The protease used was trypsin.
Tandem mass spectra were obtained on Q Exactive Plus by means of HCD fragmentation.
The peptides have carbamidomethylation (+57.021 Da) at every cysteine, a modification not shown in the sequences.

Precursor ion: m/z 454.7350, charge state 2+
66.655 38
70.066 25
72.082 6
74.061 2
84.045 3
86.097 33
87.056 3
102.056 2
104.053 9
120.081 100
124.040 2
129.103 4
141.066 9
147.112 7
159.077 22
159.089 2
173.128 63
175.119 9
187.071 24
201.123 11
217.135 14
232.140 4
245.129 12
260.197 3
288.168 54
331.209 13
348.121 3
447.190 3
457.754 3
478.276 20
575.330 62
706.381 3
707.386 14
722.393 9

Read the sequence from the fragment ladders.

The precursor m/z of 454.7350 at charge 2+ translates to a neutral mass of 907.455 Da.

Here is the y series, read from the C-terminus and starting from water plus a proton (19.018):
y1 175.119: +156.101 = R
y2 232.140: +57.021 = G
y3 331.209: +99.069 = V
y4 478.276: +147.067 = F
y5 575.330: +97.054 = P
y6 722.393: +147.063 = F
Remaining mass between the last y ion and MH+: 186.07 = possibly W, or A + D, or E + G (order not shown)

What the steps support is [gap 186.07]FPFVGR; they leave the rest open.

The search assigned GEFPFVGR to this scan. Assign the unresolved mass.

The gap of 186.07 is GE, calculated 186.064.
Calculated mass 907.455 Da; observed 907.455 Da.

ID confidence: near certain
Annotated peaks: immonium P at 70.066 | immonium V at 72.082 | immonium E-H2O at 84.045 | immonium E at 102.056 | immonium F at 120.081 | a2 at 159.077 | y1 at 175.119 | b2 at 187.071 | int(FP-CO) at 217.135 | y2 at 232.140 | int(FP) at 245.129 | y5^2 at 288.168 | y3 at 331.209 | y4 at 478.276 | y5 at 575.330 | y6 at 722.393